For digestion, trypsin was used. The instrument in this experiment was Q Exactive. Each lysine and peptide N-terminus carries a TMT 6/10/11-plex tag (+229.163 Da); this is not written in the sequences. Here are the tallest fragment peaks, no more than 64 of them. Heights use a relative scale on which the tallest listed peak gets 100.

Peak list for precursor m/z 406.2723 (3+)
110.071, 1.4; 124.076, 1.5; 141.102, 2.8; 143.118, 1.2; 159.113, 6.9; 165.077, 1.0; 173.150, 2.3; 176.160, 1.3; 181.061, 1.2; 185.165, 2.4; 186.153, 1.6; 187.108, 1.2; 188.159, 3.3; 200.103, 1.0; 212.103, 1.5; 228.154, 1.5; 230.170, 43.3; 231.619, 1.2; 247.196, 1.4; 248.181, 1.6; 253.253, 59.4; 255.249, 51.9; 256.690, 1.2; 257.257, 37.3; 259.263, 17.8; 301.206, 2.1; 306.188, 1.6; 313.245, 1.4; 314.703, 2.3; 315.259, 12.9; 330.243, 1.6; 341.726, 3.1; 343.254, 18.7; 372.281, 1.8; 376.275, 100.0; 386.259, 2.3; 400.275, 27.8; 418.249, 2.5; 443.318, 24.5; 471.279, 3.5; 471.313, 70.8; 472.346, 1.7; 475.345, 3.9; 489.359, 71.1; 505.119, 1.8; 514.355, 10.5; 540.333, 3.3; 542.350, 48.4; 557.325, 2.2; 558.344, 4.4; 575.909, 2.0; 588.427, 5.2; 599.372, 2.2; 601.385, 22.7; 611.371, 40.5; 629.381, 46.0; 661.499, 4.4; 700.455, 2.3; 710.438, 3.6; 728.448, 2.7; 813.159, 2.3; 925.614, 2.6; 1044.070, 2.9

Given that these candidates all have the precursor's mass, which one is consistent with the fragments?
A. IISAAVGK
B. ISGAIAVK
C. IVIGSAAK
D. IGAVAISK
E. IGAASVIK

Select E (IGAASVIK).

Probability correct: 0.99
What each peak is: 376.28 y1 +K | 489.36 y2 +I | 588.43 y3 +V | 343.25 b1 +I | 400.28 b2 +G | 471.31 b3 +A | 542.35 b4 +A | 629.38 b5 +S | 728.45 b6 +V | 611.37 b5-H2O | 710.44 b6-H2O | 315.26 a1 | 372.28 a2 | 443.32 a3 | 514.36 a4 | 601.39 a5 | 700.46 a6 | 159.11 int(SV-CO) | 187.11 int(SV) | 200.10 int(GAA) | 230.17 intact tag